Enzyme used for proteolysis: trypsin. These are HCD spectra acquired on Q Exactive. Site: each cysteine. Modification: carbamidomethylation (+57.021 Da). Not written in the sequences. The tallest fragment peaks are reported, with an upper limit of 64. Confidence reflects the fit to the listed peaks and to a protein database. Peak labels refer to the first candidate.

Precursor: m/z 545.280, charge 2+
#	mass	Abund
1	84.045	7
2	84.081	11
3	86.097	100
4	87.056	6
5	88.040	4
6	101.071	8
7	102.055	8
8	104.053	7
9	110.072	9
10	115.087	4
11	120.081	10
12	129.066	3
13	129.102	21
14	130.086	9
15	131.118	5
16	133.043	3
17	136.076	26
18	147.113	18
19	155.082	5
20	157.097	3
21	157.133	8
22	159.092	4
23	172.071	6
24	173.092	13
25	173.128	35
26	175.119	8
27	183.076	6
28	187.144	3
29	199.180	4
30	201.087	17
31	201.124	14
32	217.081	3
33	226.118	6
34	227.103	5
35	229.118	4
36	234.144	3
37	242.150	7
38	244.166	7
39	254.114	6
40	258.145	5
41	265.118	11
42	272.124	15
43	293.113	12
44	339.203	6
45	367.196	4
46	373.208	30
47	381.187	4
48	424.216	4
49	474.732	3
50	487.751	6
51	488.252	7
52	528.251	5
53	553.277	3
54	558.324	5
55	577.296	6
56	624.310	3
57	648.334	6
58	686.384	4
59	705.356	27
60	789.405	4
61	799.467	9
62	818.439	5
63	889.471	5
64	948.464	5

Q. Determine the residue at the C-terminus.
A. That is lysine (K).

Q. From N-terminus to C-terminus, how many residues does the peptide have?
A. Length: 11 residues.

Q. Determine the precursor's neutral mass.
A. 1088.545 Da, where the mass equals 2 times (m/z − 1.00728).

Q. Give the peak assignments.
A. 147.113 (y1 +K), 373.208 (y3 +PE), 577.296 (y5 +GF), 648.334 (y6 +A), 705.356 (y7 +G), 818.439 (y8 +L), 889.471 (y9 +A), 201.087 (b2 +EA), 272.124 (b3 +A), 129.102 (y1-H2O), 130.086 (y1-NH3), 258.145 (y2-H2O), 183.076 (b2-H2O), 254.114 (b3-H2O), 367.196 (b4-H2O), 424.216 (b5-H2O), 102.055 (a1), 173.092 (a2), 101.071 (int GA-CO), 129.066 (int GA), 227.103 (int PE), 242.150 (int ALG), 84.045 (imm(E-H2O)), 84.081 (imm(K-NH3)), 86.097 (imm(L/I)), 120.081 (imm(F))

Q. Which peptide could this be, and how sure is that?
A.
  EAALGAGFPEK (confident)

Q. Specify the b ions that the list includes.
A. b2 and b3.